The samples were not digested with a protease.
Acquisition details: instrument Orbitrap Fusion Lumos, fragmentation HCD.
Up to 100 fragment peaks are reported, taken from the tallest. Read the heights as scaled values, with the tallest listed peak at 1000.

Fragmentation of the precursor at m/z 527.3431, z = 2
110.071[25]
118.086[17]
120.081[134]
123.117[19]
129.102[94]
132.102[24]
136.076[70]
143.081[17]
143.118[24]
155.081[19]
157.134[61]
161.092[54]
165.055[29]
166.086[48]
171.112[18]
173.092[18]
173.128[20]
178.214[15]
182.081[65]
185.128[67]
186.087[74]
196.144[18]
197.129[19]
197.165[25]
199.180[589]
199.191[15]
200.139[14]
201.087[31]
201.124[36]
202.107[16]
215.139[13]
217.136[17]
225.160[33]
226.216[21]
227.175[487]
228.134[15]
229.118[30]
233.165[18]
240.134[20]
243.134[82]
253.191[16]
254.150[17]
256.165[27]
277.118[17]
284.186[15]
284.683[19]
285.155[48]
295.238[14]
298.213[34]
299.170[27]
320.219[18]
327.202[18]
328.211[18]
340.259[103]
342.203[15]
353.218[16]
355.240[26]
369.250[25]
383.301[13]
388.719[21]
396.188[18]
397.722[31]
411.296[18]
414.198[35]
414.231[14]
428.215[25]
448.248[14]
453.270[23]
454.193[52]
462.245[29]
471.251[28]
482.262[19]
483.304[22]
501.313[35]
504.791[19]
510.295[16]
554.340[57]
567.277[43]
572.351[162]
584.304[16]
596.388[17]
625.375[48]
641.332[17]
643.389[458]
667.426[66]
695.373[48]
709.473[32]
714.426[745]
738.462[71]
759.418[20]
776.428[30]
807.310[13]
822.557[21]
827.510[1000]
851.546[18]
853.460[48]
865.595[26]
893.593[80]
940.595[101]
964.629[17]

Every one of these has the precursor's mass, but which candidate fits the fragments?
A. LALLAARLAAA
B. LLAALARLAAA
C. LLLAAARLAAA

Candidate C. The b and y ions that match come to 13 for A, 13 for B and 15 for C.

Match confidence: 0.99
Fragment matches: 143.081 -> y2-H2O, 157.134 -> int. LA-CO, 161.092 -> y2, 185.128 -> int. LA, 199.180 -> a2, 227.175 -> b2, 256.165 -> int. LAA, 298.213 -> int. LLA, 327.202 -> y4-H2O, 340.259 -> b3, 355.240 -> b7^2, 369.250 -> int. LLAA, 383.301 -> a4, 411.296 -> b4, 501.313 -> y5, 572.351 -> y6, 643.389 -> y7, 709.473 -> b7, 714.426 -> y8, 822.557 -> b8, 827.510 -> y9, 865.595 -> a9, 893.593 -> b9, 940.595 -> y10, 964.629 -> b10